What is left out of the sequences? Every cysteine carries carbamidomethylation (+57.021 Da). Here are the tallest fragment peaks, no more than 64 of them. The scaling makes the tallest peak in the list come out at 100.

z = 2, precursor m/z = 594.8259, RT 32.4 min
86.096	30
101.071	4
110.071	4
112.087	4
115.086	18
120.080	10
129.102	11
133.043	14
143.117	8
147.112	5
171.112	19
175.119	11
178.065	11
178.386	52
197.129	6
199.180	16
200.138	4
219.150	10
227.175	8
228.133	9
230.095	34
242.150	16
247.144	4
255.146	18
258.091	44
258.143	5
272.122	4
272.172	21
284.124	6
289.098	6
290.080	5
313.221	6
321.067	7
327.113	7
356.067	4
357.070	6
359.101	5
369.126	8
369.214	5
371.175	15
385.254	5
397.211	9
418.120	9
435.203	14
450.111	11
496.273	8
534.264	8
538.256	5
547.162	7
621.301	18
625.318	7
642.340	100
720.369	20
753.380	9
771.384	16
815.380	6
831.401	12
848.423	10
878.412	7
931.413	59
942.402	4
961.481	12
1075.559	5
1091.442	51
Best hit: LGAVQVSVCQK (confident, 99%)
Modified residues: only the fixed ones; Molecular formula: C50H89N15O16S; Error: +3.4 ppm; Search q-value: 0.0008; From protein: Alpha-2-macroglobulin-like protein 1 (A2ML1, A8K2U0); Protein's organism: Homo sapiens; Observed mass: 1187.637 Da; Stretches of unproven order: C9-Q10
Fragment ions:
y1 +K 147.11
y3 +CQ 435.20
y4 +V 534.26
y5 +S 621.30
y6 +V 720.37
y7 +Q 848.42
y10 +GAV 1075.56
b2 +LG 171.11
b3 +A 242.15
y1-18 129.10
y2-17 258.14
y7-17 831.40
a2 143.12
L/I immonium 86.10
Q immonium 101.07
C(cam) immonium 133.04

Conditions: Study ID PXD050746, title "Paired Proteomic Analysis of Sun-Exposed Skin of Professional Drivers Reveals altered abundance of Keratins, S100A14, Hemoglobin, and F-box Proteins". The sample was sourced from Homo sapiens. Recorded for this sample: material: facial skin (microdermabrasion sample). The peptides come from proteins digested with trypsin. Peptides were fragmented with HCD and the spectra were recorded on Orbitrap Fusion Lumos.